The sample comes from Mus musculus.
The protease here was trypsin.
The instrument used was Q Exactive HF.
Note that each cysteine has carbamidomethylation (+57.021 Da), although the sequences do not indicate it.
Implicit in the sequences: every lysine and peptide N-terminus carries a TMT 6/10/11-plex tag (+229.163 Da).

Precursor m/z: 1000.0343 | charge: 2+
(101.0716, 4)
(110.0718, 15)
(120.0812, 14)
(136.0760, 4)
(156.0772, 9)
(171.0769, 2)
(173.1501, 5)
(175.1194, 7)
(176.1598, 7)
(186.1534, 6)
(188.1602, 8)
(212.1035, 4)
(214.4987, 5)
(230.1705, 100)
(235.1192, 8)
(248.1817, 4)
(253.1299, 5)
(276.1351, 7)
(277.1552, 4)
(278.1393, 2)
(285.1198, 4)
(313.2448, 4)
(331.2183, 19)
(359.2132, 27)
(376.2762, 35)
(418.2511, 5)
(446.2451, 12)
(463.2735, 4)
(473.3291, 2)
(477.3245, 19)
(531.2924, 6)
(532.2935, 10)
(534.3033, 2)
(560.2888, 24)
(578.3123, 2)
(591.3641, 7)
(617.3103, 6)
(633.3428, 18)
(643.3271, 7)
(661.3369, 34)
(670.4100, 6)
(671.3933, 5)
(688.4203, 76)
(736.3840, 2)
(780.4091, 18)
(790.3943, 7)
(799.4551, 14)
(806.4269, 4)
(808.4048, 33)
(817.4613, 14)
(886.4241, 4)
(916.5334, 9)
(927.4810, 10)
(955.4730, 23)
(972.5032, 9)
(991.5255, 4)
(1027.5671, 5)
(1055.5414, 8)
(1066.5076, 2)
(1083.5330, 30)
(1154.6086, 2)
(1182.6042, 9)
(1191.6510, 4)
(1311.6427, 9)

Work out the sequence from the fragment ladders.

With m/z 1000.0343 and charge 2+, the precursor has a neutral mass of 1998.054 Da.

The y series goes from the C-terminus, and its starting value is water plus a proton (19.018):
y1 376.2762: +357.2584 = K(+229.16)
y2 477.3245: +101.0483 = T
y3 591.3641: +114.0396 = N
y4 688.4203: +97.0562 = P
y5 817.4613: +129.0410 = E
y6 916.5334: +99.0721 = V
y8 1191.6510: +275.1176 = tentatively F + Q, order unknown
From the final y ion to the whole peptide (MH+): 807.41 = a gap, left open

Reading from the N-terminal end, the b series starts at a proton (1.007):
b1 359.2132: +358.2059 = E with the terminal +229.16
b2 446.2451: +87.0319 = S
b3 560.2888: +114.0437 = N
b4 661.3369: +101.0481 = T
b5 808.4048: +147.0679 = F
b6 955.4730: +147.0682 = F
b7 1083.5330: +128.0600 = Q
b8 1182.6042: +99.0712 = V
b9 1311.6427: +129.0385 = E

The peptide assignment is ESNTFFQVEPNTK, for which the calculated mass is 1998.046 Da.

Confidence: 0.99
Peaks accounted for:
101.0716	Q immonium
120.0812	F immonium
212.1035	PN internal
230.1705	whole tag
276.1351	FQ internal
331.2183	a1
359.2132	b1
376.2762	y1
418.2511	a2
446.2451	b2
477.3245	y2
532.2935	a3
560.2888	b3
591.3641	y3
633.3428	a4
643.3271	b4-H2O
661.3369	b4
670.4100	y4-H2O
671.3933	y4-NH3
688.4203	y4
780.4091	a5
790.3943	b5-H2O
799.4551	y5-H2O
808.4048	b5
817.4613	y5
916.5334	y6
927.4810	a6
955.4730	b6
991.5255	precursor-NH3++
1027.5671	y7-NH3
1055.5414	a7
1066.5076	b7-NH3
1083.5330	b7
1154.6086	a8
1182.6042	b8
1191.6510	y8
1311.6427	b9